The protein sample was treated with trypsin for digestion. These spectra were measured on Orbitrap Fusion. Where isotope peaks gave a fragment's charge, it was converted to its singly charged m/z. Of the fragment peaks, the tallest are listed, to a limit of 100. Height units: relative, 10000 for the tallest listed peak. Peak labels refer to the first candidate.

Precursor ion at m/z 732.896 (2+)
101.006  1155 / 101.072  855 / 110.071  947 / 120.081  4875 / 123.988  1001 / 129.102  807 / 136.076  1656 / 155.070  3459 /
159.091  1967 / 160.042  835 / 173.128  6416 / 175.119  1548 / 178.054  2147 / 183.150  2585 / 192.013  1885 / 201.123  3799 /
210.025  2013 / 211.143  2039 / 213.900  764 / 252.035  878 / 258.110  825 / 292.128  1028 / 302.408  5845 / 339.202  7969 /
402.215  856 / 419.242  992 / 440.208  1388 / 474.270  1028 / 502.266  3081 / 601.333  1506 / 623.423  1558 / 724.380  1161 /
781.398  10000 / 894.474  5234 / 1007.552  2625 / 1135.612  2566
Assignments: 175.119 [y1], 419.242 [y3], 724.380 [y6], 781.398 [y7], 894.474 [y8], 1007.552 [y9], 1135.612 [y11], 201.123 [b2], 402.215 [y3-NH3], 440.208 [b5-H2O], 173.128 [a2], 120.081 [imm F]
Possible identities:
* SLEGALLGTGFPFR (prob. 99%)
Modifications: none
Backbone bonds with an ion: 8 of 13
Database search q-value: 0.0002
Order not fixed by the main ion series: S1-L2, G4-A5, T9-F11, P12-F13